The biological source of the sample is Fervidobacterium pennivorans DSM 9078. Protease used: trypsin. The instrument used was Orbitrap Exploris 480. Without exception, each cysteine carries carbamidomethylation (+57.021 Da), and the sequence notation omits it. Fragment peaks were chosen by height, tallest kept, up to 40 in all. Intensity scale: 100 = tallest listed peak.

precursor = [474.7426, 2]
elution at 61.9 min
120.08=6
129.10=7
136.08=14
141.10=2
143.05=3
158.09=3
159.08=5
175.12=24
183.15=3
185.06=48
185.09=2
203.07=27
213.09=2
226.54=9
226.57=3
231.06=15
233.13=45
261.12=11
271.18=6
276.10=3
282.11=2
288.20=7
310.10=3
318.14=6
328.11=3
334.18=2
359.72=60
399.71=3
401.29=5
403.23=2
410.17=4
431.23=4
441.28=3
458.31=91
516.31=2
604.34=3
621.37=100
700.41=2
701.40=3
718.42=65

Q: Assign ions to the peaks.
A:
175.12,y1
288.20,y2
401.29,y3
458.31,y4
621.37,y5
718.42,y6
359.72,y6++
231.06,b2
328.11,b3
158.09,y1-NH3
271.18,y2-NH3
441.28,y4-NH3
604.34,y5-NH3
701.40,y6-NH3
310.10,b3-H2O
203.07,a2
185.09,int. DP-CO
213.09,int. DP
233.13,int. PY-CO
261.12,int. PY
318.14,int. PYG
334.18,int. YGL
431.23,int. PYGL
136.08,Y immonium

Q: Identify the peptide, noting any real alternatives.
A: DDPYGLLR
Probability: 99%